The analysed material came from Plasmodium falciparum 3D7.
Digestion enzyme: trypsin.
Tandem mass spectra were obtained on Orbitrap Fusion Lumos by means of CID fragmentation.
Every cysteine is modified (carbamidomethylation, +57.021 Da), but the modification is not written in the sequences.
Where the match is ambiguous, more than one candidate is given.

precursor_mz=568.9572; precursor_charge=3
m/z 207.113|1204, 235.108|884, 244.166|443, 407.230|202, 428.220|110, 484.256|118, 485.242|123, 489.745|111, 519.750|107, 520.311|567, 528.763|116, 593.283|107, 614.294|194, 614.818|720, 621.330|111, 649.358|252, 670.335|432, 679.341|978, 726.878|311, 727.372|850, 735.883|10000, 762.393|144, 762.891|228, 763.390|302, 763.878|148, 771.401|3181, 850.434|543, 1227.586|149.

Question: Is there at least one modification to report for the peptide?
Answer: Modifications to report: none.

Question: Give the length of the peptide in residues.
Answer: It has 14 residues.

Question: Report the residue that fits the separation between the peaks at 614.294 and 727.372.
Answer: The residue matching the gap of 113.078 is leucine or isoleucine (L/I), residue mass 113.084.

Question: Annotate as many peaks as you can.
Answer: 207.11 = a2; 235.11 = b2; 244.17 = y2; 407.23 = y3; 428.22 = b7^2; 485.24 = b8^2; 489.75 = y8^2; 519.75 = b9-H2O^2; 520.31 = y4; 528.76 = b9^2; 593.28 = b10^2; 614.29 = b5; 614.82 = y10^2; 649.36 = y5; 670.34 = y11-H2O^2; 679.34 = y11^2; 726.88 = y12-H2O^2; 727.37 = b6; 735.88 = y12^2; 762.39 = y13-H2O^2; 762.89 = y13-NH3^2; 763.39 = y13-NH3^2 iso1; 771.40 = y13^2; 850.43 = y7

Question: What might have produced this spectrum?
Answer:
1. YALEHIQNSELYPK: 99%

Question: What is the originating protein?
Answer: Merozoite surface protein MSA180 (PF3D7_1014100, Q8IJQ4), residues 60 to 73.

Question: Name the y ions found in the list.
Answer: y2, y3, y4, y5, y7, y8, y10, y11, y12 and y13.

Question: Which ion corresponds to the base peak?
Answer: At m/z 735.883 the ion is y12^2, which denotes the last 12 residues (LEHIQNSELYPK), charge 2+.